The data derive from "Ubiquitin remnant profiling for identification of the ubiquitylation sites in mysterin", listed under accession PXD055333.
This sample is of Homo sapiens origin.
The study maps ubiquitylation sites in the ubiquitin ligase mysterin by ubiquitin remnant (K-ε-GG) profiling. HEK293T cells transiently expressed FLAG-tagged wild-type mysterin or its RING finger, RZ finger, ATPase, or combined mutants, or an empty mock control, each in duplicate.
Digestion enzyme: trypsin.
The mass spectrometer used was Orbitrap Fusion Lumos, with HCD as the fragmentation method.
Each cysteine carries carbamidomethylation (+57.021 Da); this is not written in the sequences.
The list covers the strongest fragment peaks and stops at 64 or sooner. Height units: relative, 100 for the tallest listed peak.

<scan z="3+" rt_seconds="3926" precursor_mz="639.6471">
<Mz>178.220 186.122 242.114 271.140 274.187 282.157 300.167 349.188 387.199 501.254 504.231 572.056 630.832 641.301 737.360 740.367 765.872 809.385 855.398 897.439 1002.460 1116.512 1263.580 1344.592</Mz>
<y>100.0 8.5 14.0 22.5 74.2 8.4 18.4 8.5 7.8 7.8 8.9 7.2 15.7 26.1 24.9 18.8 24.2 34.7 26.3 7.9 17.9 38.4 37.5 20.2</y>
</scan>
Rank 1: GK(gg)SGPLFNFDVHDDVR
P(correct): 0.99
Mods: a diglycine remnant of ubiquitin on K2; Elemental formula: C84H125N25O27; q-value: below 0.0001; From protein: Protein FAM50A (FAM50A, Q14320)
Peak annotations:
- y2, 274.19
- y5, 641.30
- y6, 740.37
- y7, 855.40
- y8, 1002.46
- y9, 1116.51
- y10, 1263.58
- y12++, 737.36
- y13++, 765.87
- y14++, 809.39
- b2, 300.17
- b3, 387.20
- b5++, 271.14
- b2-H2O, 282.16
- int(SGP), 242.11